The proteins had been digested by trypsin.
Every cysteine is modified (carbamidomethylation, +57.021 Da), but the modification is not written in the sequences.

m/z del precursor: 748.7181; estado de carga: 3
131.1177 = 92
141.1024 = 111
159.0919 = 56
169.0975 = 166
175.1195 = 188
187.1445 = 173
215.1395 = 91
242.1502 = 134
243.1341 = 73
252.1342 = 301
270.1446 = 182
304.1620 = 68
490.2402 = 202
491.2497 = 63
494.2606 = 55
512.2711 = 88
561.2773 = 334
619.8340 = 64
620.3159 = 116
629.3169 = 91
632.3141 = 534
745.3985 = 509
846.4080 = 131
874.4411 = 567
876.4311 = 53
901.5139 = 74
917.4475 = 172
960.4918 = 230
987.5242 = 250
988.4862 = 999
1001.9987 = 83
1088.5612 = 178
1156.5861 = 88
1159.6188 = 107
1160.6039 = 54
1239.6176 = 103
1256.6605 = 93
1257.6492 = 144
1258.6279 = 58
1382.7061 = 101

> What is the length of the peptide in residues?
Its length is 20 residues.

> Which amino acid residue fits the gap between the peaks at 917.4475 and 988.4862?
The residue matching the gap of 71.0387 is alanine (A), residue mass 71.0371.

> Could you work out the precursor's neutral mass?
By the relation M = (m/z − 1.00728) × 3, M is 2243.132 Da.

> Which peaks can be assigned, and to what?
988.4862 b9; 874.4411 y7; 632.3141 y5; 745.3985 y6; 561.2773 y4; 252.1342 int PAT-H2O; 987.5242 y8; 960.4918 a9; 490.2402 y3; 175.1195 y1; 270.1446 int PAT; 1088.5612 y9; 187.1445 int TL-CO; 917.4475 b8; 169.0975 int AP; 242.1502 b2; 846.4080 b7; 620.3159 b12-H2O 2+; 141.1024 int AP-CO; 1159.6188 y10; 1239.6176 b12-H2O; 1256.6605 y11; 629.3169 b12 2+; 215.1395 int TL; 1156.5861 b11; 512.2711 int PATLE; 1001.9987 y18 2+; 243.1341 int LE; 304.1620 y2; 619.8340 y11-H2O 2+; 159.0919 imm. W; 494.2606 y8 2+

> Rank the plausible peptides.
LQFGREDAAPATLELAAWER
Certainty: 99%

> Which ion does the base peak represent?
You are looking at b9 at m/z 988.4862, which corresponds to the first 9 residues (LQFGREDAA), charge 1+.

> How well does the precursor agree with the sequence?
Since the calculated m/z is 748.7184, the error works out to -0.4 ppm.

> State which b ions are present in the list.
b2, b7, b8, b9, b11 and b12.

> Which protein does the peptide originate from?
Receptor-type tyrosine-protein phosphatase S (Ptprs, B0V2N1, Mus musculus), residues 846 to 865; number of other genes with the same peptide: 2.